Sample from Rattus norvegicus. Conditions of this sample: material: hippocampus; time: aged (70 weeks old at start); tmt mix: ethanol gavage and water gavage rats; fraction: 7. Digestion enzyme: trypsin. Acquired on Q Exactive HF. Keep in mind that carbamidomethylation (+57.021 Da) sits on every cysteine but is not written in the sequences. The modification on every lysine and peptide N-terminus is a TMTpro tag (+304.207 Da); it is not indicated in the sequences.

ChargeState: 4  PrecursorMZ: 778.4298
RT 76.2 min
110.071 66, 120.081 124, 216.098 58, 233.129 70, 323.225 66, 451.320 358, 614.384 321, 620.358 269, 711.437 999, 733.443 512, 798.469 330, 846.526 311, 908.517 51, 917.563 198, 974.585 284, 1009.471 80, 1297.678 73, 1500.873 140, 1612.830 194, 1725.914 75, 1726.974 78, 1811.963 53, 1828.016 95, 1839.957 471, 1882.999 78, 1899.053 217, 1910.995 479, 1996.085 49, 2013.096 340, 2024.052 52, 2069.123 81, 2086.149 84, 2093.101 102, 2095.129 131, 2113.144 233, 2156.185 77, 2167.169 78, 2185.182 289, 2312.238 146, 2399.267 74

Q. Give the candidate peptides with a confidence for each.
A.
- TVDLLAGLGAERPETANTAQSPYK [99%]

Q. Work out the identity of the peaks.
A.
| m/z | ion |
|---|---|
| 711.44 | y3 |
| 733.44 | b4 |
| 451.32 | y1 |
| 2013.10 | b17 |
| 798.47 | y4 |
| 614.38 | y2 |
| 846.53 | b5 |
| 2185.18 | b19 |
| 974.59 | b7 |
| 620.36 | b3 |
| 1899.05 | b16 |
| 917.56 | b6 |
| 1500.87 | b12 |
| 1828.02 | b15 |
| 2167.17 | b19-H2O |
| 1726.97 | b14 |
| 216.10 | int(NT) |
| 2024.05 | y16 |
| 908.52 | y5-H2O |
| 1996.09 | b17-NH3 |

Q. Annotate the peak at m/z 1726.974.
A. The ion at m/z 1726.974 is b14, corresponding to the first 14 residues (TVDLLAGLGAERPE), charge 1+.

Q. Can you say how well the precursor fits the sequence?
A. The theoretical m/z is 778.4299, which gives an error of -0.1 ppm.